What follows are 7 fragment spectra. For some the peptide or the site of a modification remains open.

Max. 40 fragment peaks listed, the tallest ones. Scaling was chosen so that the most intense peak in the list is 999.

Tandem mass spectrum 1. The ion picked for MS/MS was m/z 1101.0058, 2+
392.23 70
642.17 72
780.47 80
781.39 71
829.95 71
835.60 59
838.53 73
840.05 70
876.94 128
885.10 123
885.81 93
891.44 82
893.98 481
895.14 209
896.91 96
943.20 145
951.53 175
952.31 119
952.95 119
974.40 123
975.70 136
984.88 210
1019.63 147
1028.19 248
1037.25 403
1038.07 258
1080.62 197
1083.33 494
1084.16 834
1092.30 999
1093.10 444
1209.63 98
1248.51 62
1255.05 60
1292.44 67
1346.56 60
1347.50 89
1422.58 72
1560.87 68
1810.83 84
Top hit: LGEDNINVVEGNEQFISASK and a calcium ion in place of two protons (+37.947 Da), position not fixed by the fragments - 40%; anything else - 60%
Ion assignments: precursor-18(2+) (1092.30), b(10) (1083.33), y(16)(2+) (893.98), y(17)(2+) (951.53), y(16)-18(2+) (885.10), y(7) (780.47), b(8)-17 (838.53), b(6) (642.17), y(4) (392.23), y(12) (1346.56)

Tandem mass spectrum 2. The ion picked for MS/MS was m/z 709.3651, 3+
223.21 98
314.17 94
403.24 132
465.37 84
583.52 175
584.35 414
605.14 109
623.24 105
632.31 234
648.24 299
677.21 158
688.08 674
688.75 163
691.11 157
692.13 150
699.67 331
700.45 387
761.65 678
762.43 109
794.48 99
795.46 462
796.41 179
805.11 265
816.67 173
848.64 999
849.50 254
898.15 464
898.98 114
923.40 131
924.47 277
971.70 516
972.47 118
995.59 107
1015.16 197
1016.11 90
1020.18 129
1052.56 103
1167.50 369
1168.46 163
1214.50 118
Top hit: PSFVSSPHSTGIPGSM[Oxidation]RPLR - 80%; PSFVSSPHSTGIP[Oxidation]GSMRPLR - 10%
Too few site-determining ions to place the modification firmly.
Ion assignments, assuming the first: y(16)(2+) (848.64), y(14)(2+) (761.65), y(5) (688.08), y(18)(2+) (971.70), y(17)(2+) (898.15), y(18)(3+) or b(13)(2+) (648.24), y(15)(2+) (805.11), y(19)(2+) (1015.16), y(19)(3+) (677.21), a(4) (403.24), b(6) (605.14), b(3)-18 (314.17), y(8)(2+) (465.37)

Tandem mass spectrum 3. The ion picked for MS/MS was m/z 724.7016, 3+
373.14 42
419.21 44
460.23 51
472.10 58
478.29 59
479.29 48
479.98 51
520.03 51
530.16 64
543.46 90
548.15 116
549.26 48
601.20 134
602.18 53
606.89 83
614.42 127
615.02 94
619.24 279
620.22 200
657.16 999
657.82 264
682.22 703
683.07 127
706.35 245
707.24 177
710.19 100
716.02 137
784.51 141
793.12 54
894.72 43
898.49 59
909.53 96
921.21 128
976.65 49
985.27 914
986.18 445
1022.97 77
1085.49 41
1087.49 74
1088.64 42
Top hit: DAGTGGKGN[Deamidated]VPMNGTPEIVKTK - 25%; anything else - 75%
Ion assignments: y(12)(2+) (657.82), b(11)(2+) (478.29), y(8)-17 (898.49), y(13)(3+) (472.10)

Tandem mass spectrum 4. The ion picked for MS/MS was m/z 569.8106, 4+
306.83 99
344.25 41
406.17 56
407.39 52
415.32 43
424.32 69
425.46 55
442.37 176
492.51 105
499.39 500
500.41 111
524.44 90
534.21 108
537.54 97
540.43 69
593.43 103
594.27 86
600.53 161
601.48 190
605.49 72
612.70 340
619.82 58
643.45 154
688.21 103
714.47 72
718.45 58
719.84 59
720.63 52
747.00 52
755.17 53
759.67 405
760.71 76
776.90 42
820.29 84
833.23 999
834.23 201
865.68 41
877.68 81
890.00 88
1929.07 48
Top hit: YSHLLSLPPHGSEVFIGGLPR - 90%
Monoisotopic mass: 2275.2113 Da
Intensity explained: 50%
Cleavages seen: 3 of 20
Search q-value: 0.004
Ion assignments: b(15)(2+) (833.23), y(5) (499.39), y(7) or b(14)(2+) (759.67), y(6) or b(17)(3+) (612.70), y(4) (442.37), y(5) 13C (500.41), y(6)(2+) (306.83), y(4)-18 (424.32)

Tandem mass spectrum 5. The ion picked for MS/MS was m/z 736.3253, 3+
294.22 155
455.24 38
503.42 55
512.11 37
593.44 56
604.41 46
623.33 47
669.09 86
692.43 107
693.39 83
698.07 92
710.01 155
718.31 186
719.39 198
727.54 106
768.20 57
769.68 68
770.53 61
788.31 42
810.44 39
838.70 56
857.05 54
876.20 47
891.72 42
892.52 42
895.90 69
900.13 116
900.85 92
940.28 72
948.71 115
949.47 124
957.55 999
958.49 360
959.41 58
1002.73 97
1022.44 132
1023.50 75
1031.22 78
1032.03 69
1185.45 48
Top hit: N[Deamidated]GNMNHKPQYPHSYEDFK - 55%; NGNMN[Deamidated]HKPQYPHSYEDFK - 25%; NGN[Deamidated]MNHKPQYPHSYEDFK - 5%; NGNMNHKPQ[Deamidated]YPHSYEDFK - 5%
Too few site-determining ions to place the modification firmly.
Ion assignments, assuming the first: b(16)(2+) (957.55), y(2) (294.22), y(8) or b(9) (1022.44), b(15)(2+) (900.13), y(17)(3+) (698.07), b(6) (669.09), b(17)(2+) (1031.22), y(13)(2+) (838.70), y(6) (788.31)

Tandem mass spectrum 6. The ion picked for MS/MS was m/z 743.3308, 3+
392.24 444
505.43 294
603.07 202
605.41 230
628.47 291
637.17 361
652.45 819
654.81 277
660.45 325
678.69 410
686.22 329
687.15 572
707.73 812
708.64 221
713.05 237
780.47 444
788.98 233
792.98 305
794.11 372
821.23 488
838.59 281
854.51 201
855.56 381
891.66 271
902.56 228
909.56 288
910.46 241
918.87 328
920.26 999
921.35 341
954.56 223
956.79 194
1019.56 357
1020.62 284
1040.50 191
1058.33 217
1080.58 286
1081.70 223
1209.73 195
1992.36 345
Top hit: C[Carbamidomethyl]SSPNSC[Carbamidomethyl]TSDIQSIGATSIDK - 30%; anything else - 70%
Ion assignments: y(10) (1019.56), b(12)-18(2+) (660.45), y(10) 13C (1020.62), y(9) (891.66), b(13)(2+) (713.05), b(15)-18(2+) (788.98), b(11)(2+) (605.41)

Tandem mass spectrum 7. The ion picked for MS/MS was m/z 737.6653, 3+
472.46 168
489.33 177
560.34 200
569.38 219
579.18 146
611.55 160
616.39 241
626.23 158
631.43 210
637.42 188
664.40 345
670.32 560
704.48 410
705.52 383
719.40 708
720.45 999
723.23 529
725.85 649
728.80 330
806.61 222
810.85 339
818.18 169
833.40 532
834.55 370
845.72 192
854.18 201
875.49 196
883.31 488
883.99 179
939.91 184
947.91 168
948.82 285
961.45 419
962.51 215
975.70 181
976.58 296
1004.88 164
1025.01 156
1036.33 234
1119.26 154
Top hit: SDLEM[Oxidation]QYETLQEELMALK and an aluminium ion in place of three protons (+23.958 Da), position not fixed by the fragments - 90%
Ion assignments: y(7) (833.40), b(7) (883.31), y(8) (961.45), y(6) (704.48), y(7) 13C (834.55), y(13)(2+) (810.85), b(16)(2+) (976.58), y(15)(2+) (948.82), b(8) (1036.33), b(9)(2+) (569.38), y(8) 13C (962.51), b(9)-18(2+) (560.34), y(14)(2+) (883.99), y(16)(2+) (1004.88), b(10)(2+) (626.23)

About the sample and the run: Source species: Arabidopsis thaliana. Enzymatic digestion was performed using trypsin. Analysis was carried out on LTQ Orbitrap Velos. Fragment m/z values are accurate only to about 0.5.